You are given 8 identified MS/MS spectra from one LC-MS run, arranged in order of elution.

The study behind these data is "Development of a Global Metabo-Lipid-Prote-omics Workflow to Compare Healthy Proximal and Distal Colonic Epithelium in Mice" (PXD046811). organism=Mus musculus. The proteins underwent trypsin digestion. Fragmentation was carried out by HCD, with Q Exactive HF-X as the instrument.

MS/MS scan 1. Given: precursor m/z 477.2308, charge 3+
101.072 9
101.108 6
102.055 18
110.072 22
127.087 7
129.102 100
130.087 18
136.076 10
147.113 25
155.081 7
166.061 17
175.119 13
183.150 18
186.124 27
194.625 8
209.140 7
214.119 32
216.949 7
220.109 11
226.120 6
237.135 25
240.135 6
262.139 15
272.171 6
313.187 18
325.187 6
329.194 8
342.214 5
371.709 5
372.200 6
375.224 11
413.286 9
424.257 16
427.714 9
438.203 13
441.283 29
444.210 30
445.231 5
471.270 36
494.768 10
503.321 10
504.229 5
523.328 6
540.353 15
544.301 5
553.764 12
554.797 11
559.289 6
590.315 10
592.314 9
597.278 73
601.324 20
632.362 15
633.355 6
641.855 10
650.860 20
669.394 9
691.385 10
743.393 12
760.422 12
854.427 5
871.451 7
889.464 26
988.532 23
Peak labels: 175.12 is y1 | 194.63 is y3++ | 504.23 is y8++ | 553.76 is y9++ | 597.28 is y10++ | 444.21 is y11+++ | 237.14 is b2 | 209.14 is a2 | 110.07 is H immonium
Suggested sequence: VHSVAWSC(+57.02)DGRR, highly likely
Monoisotopic mass: 1428.6681 Da; Precursor error: +1.7 ppm
Apparently also in the isolation window: KVNVVEQEKIDK (3+), giving 147.11 is y1 | 262.14 is y2 | 342.21 is b3 | 375.22 is y3 | 441.28 is b4 | 503.32 is y4 | 540.35 is b5 | 632.36 is y5 | 669.39 is b6 | 760.42 is y6 | 889.46 is y7 | 988.53 is y8

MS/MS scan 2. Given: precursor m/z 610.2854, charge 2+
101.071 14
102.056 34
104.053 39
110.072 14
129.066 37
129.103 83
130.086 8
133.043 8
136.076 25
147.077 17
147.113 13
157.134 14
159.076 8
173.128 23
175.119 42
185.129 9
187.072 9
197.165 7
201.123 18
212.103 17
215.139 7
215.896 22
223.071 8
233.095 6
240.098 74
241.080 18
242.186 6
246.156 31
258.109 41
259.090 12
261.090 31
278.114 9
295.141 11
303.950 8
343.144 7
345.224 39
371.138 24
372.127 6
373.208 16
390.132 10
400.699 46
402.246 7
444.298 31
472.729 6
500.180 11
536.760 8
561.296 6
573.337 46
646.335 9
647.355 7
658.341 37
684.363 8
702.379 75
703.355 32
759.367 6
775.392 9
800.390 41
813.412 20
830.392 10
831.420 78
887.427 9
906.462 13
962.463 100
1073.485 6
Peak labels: 175.12 is y1 | 246.16 is y2 | 345.22 is y3 | 444.30 is y4 | 573.34 is y5 | 702.38 is y6 | 831.42 is y7 | 962.46 is y8 | 258.11 is b2 | 684.36 is y6-H2O | 813.41 is y7-H2O | 472.73 is y8-H2O++ | 1073.49 is y9-NH3 | 536.76 is y9-H2O++ | 240.10 is b2-H2O | 241.08 is b2-NH3 | 371.14 is b3-H2O | 372.13 is b3-NH3 | 500.18 is b4-H2O | 102.06 is a1 | 233.10 is ME-CO internal | 261.09 is ME internal | 390.13 is MEE internal | 101.07 is Q immonium | 104.05 is M immonium
Suggested sequence: EQMEEEVVAR, almost certain
Monoisotopic mass: 1218.5551 Da; Precursor error: +1.0 ppm
Apparently also in the isolation window: DAVEKESALSPGEDVQR (3+), giving 187.07 is b2 | 402.25 is y3 | 800.39 is y7 | 830.39 is b8 | 887.43 is y8

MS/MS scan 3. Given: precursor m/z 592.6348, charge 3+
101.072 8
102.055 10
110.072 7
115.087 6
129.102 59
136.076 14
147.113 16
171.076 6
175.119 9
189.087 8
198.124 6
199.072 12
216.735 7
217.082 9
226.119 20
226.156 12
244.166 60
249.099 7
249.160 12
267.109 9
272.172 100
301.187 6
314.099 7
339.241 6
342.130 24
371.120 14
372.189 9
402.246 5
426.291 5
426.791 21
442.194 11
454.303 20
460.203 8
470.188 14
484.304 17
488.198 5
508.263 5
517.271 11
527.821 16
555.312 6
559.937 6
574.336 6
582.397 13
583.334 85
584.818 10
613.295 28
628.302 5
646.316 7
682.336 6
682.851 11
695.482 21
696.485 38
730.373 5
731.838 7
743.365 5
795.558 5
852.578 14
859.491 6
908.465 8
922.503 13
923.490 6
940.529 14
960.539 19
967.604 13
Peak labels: 175.12 is y1 | 272.17 is y2 | 613.30 is y5 | 267.11 is b2 | 249.10 is b2-H2O | 102.06 is a1 | 101.07 is Q immonium | 110.07 is H immonium
Suggested sequence: EHVDKAIELQPEDPR, highly likely
Monoisotopic mass: 1774.8850 Da; Precursor error: -1.4 ppm
Apparently also in the isolation window: ESDGVLKPLPK (2+), giving 147.11 is y1 | 217.08 is b2 | 244.17 is y2 | 454.30 is y4 | 488.20 is b5 | 582.40 is y5 | 695.48 is y6

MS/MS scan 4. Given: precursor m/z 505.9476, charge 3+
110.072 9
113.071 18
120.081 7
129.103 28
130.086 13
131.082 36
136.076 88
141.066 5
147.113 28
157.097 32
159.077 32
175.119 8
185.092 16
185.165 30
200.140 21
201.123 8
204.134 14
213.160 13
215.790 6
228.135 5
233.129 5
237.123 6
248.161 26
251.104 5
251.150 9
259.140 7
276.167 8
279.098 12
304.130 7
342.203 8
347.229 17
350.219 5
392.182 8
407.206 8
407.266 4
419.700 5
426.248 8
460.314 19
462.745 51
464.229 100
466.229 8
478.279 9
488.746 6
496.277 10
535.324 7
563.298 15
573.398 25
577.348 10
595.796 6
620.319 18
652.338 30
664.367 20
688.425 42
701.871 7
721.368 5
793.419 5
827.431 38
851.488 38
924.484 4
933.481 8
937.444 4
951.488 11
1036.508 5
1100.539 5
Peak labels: 147.11 is y1 | 204.13 is y2 | 488.75 is y8++ | 595.80 is y10++ | 652.34 is y11++ | 701.87 is y12++ | 213.16 is b2 | 1100.54 is b9 | 129.10 is y1-H2O | 130.09 is y1-NH3 | 185.17 is a2
Suggested sequence: IVLVDDREC(+57.02)LVGK, highly likely
Monoisotopic mass: 1514.8127 Da; Precursor error: +5.5 ppm
Apparently also in the isolation window: NLLHVTDTGVGMTR (3+), giving 175.12 is y1 | 228.14 is b2 | 276.17 is y2 | 407.21 is y3 | 464.23 is y4 | 478.28 is b4 | 563.30 is y5 | 577.35 is b5 | 620.32 is y6 | 721.37 is y7 | 793.42 is b7 | 937.44 is y9 | 951.49 is b9 | 1036.51 is y10

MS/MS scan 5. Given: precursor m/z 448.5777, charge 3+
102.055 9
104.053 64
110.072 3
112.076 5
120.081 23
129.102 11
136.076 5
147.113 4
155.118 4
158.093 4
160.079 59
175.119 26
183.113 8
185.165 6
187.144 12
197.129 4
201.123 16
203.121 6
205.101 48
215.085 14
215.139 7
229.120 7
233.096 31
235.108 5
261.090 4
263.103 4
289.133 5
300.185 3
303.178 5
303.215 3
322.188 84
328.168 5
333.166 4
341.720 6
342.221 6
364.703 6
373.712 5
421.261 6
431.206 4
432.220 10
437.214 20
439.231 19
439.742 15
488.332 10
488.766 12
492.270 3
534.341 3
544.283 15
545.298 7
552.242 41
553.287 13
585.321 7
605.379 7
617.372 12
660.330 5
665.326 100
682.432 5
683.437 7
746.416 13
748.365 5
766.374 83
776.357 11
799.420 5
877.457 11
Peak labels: 175.12 is y1 | 303.18 is y2 | 432.22 is y3 | 660.33 is y5 | 585.32 is b5 | 799.42 is b7 | 158.09 is y1-NH3 | 102.06 is E immonium
Suggested sequence: KIDLDVDIEQR, highly likely
Monoisotopic mass: 1342.7092 Da; Precursor error: +1.5 ppm

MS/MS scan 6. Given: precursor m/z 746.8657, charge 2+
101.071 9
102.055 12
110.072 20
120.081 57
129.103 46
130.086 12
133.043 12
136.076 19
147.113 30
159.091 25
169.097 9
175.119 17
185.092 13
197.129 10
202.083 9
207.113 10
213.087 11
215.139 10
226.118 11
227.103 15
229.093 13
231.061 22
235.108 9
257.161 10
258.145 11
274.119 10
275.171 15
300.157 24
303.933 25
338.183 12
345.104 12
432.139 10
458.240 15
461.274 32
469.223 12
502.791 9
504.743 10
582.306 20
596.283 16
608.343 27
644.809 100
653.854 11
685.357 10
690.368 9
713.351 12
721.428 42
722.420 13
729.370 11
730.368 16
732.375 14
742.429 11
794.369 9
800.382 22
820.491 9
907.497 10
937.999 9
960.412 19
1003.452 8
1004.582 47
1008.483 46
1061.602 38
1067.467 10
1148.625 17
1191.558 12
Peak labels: 147.11 is y1 | 275.17 is y2 | 461.27 is y4 | 608.34 is y5 | 721.43 is y6 | 820.49 is y7 | 1004.58 is y9 | 502.79 is y9++ | 1061.60 is y10 | 1148.63 is y11 | 231.06 is b2 | 345.10 is b3 | 432.14 is b4 | 129.10 is y1-H2O | 130.09 is y1-NH3 | 257.16 is y2-H2O | 258.15 is y2-NH3 | 101.07 is Q immonium | 120.08 is F immonium
Suggested sequence: DDNSGPSVLFSVQK, almost certain
Monoisotopic mass: 1491.7205 Da; Precursor error: -2.5 ppm

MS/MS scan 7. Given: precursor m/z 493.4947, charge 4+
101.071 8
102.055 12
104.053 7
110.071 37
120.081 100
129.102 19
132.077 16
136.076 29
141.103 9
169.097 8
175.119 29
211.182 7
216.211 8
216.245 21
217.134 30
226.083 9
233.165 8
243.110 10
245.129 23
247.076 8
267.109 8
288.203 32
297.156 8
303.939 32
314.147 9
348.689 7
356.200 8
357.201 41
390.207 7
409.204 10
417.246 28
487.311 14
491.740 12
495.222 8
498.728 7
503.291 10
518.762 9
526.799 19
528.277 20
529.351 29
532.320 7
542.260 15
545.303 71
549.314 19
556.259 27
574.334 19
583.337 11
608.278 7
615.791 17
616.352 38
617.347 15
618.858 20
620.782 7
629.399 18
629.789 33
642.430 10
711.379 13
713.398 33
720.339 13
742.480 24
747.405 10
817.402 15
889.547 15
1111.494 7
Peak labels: 175.12 is y1 | 288.20 is y2 | 417.25 is y3 | 545.30 is y4 | 616.35 is y5 | 713.40 is y6 | 357.20 is y6++ | 267.11 is b2 | 495.22 is b4 | 491.74 is b8++ | 1111.49 is b9 | 556.26 is b9++ | 629.79 is b10++ | 528.28 is y4-NH3 | 348.69 is y6-NH3++ | 720.34 is b6-H2O | 620.78 is b10-H2O++ | 141.10 is PA-CO internal | 169.10 is PA internal | 217.13 is FP-CO internal | 245.13 is FP internal | 247.08 is DM internal | 297.16 is PAQ internal | 101.07 is Q immonium | 102.06 is E immonium | 104.05 is M immonium | 110.07 is H immonium | 120.08 is F immonium
Suggested sequence: HEDLKDMLEFPAQELR, almost certain
Monoisotopic mass: 1969.9568 Da; Precursor error: -3.6 ppm

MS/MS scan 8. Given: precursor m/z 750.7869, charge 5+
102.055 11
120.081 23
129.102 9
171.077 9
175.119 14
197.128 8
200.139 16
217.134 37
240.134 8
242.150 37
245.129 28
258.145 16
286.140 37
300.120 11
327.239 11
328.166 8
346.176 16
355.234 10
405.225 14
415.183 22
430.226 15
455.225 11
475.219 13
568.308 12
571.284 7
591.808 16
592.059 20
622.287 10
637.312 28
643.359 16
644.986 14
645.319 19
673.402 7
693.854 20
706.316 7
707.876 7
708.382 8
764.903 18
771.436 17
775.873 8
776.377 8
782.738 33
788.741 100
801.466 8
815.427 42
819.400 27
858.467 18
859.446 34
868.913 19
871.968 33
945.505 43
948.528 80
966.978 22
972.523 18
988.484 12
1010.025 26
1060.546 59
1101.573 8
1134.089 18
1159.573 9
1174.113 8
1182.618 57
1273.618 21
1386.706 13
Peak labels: 175.12 is y1 | 771.44 is y6 | 858.47 is y7 | 643.36 is y11++ | 707.88 is y12++ | 764.90 is y13++ | 815.43 is y14++ | 871.97 is y15++ | 945.51 is y16++ | 1010.03 is y17++ | 1060.55 is y18++ | 1134.09 is y19++ | 1182.62 is y20++ | 788.74 is y20+++ | 286.14 is b3 | 415.18 is b4 | 706.32 is b7 | 819.40 is b8 | 1159.57 is b12 | 1273.62 is b13 | 637.31 is b13++ | 1386.71 is b14 | 693.85 is b14++ | 200.14 is y3-NH3++ | 571.28 is b12-H2O++ | 258.15 is a3 | 217.13 is PF-CO internal | 245.13 is PF internal | 328.17 is PFT-H2O internal | 346.18 is PFT internal | 405.23 is PGHI internal | 455.23 is PGSVN internal | 475.22 is PFTE internal | 568.31 is PGSVNI internal | 622.29 is PFTEF internal | 102.06 is E immonium | 120.08 is F immonium | 708.38 is y12++ M+1
Suggested sequence: DGIEPGHIPGSVNIPFTEFLTNEGLEKSPEEIKR, almost certain
Monoisotopic mass: 3748.8948 Da; Precursor error: +0.9 ppm